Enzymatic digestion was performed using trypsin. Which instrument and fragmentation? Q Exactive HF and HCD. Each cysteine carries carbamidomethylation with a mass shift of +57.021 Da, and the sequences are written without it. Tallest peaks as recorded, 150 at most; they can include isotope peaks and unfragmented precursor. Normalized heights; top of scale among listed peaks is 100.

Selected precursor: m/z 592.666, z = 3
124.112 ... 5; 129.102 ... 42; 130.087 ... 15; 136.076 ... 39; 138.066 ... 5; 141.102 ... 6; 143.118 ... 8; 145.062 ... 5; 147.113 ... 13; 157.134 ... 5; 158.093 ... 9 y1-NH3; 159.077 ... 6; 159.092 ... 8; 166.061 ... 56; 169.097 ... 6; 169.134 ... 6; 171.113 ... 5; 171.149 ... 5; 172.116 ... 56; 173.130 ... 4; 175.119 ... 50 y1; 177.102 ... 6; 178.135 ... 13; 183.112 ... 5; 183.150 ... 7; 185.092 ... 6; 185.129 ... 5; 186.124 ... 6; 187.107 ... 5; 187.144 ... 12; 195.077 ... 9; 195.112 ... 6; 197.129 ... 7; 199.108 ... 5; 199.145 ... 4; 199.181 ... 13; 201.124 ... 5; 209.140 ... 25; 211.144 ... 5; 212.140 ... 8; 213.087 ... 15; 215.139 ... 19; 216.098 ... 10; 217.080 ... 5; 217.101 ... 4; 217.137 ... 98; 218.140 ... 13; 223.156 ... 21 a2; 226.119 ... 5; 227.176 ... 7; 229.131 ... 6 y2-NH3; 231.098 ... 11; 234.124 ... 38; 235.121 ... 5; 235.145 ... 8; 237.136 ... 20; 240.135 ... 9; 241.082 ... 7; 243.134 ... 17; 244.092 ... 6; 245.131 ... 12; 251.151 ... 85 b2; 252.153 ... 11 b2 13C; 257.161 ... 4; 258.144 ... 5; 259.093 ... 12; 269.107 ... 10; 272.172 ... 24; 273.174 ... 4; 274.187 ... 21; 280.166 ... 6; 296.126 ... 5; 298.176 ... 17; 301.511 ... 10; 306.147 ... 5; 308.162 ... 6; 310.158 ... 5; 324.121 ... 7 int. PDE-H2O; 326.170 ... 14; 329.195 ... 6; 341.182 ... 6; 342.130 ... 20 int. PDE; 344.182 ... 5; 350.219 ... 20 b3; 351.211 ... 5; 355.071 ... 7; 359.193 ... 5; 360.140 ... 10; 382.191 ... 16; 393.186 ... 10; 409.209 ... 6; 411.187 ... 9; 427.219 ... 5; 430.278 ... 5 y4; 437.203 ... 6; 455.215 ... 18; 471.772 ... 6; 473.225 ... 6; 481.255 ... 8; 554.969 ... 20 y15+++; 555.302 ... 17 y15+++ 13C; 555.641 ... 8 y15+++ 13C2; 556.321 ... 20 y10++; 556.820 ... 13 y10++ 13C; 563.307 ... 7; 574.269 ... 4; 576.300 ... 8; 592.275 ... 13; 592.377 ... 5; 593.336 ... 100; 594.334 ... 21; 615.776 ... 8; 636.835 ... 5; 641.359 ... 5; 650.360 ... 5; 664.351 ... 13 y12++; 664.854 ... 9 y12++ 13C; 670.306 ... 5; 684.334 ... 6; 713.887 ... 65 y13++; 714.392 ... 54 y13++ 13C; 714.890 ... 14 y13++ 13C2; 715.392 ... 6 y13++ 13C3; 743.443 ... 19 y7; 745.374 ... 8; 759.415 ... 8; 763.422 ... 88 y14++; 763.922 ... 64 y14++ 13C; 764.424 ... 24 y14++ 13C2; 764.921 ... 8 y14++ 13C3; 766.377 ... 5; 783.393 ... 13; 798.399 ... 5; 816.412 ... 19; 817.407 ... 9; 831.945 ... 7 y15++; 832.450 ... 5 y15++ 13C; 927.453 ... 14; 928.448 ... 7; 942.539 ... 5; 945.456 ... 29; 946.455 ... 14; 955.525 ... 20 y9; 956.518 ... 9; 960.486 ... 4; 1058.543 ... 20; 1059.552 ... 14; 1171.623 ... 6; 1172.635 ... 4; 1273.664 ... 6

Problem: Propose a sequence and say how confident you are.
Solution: IHVVTDRPDEAIALAR
Probability: 0.99